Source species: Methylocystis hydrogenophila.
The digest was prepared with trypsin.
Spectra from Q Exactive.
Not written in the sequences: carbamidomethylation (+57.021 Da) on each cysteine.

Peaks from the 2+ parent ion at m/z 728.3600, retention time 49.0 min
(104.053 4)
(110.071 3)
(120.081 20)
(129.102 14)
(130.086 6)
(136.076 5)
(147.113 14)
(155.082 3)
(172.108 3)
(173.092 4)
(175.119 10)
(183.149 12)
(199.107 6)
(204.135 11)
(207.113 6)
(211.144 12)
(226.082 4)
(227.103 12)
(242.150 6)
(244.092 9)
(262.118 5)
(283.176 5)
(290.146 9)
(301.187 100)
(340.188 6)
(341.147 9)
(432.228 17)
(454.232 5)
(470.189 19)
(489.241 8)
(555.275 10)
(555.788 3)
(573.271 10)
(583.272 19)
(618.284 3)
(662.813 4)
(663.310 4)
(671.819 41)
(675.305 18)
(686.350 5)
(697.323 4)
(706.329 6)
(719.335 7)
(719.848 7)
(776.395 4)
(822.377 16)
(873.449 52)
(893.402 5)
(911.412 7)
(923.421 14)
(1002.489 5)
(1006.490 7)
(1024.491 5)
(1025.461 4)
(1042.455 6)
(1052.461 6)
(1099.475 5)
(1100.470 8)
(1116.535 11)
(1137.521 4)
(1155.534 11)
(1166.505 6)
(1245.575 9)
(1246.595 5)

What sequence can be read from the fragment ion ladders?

Precursor neutral mass is 1454.705 Da (m/z 728.3600, charge state 2+).

y ladder as read from the C-terminus, with water plus a proton (19.018) as the base:
y1 147.113: +128.095 = K
y2 204.135: +57.022 = G
y3 301.187: +97.052 = P
y4 432.228: +131.041 = M
y? 776.395: +344.167 = a gap that this step does not resolve
y? 873.449: +97.054 = P
y? 1002.489: +129.040 = E
y? 1116.535: +114.046 = N
y? 1245.575: +129.040 = E
From the last y ion to the intact peptide (MH+): 210.14 = possibly L/I + P (order not shown)

b ladder, read from the N-terminal end, beginning with a proton (1.007):
b2 211.144: +210.137 = possibly L/I + P (order not shown)
b3 340.188: +129.044 = E
b4 454.232: +114.044 = N
b5 583.272: +129.040 = E
b? 911.412: +328.140 = a gap that this step does not resolve
b? 1024.491: +113.079 = L/I
b? 1155.534: +131.043 = M
Beyond the last b ion, up to the whole peptide (MH+, less water): 282.17 = a gap that this step does not resolve

b 911.412 plus y 776.395 differs from the neutral mass plus two protons by 231.09 = possibly A + C(+57.02) (order not shown)

Putting the steps together: [210.137]ENEP[231.09]LMPGK. This is not a full sequence. Any L could be I.

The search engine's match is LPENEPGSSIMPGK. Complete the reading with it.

- LP: calculated 210.137, observed 210.137
- GSS: calculated 231.086, observed 231.09
Calculated mass 1454.708 Da; observed 1454.705 Da.

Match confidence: almost certain, 99%
Identified fragments:
147.113 → y1
204.135 → y2
301.187 → y3
432.228 → y4
776.395 → y8
873.449 → y9
1002.489 → y10
1116.535 → y11
1245.575 → y12
671.819 → y13++
211.144 → b2
340.188 → b3
454.232 → b4
583.272 → b5
911.412 → b9
1024.491 → b10
1155.534 → b11
129.102 → y1-H2O
130.086 → y1-NH3
283.176 → y3-H2O
662.813 → y13-H2O++
719.335 → b7-H2O
893.402 → b9-H2O
1006.490 → b10-H2O
1137.521 → b11-H2O
183.149 → a2
555.275 → a5
719.848 → prec-NH3++
155.082 → int. PG
199.107 → int. PE-CO
226.082 → int. EN-H2O
227.103 → int. PE
244.092 → int. EN
341.147 → int. PEN
470.189 → int. PENE
573.271 → int. PGSSIM
104.053 → imm(M)
663.310 → y13-H2O++ isotope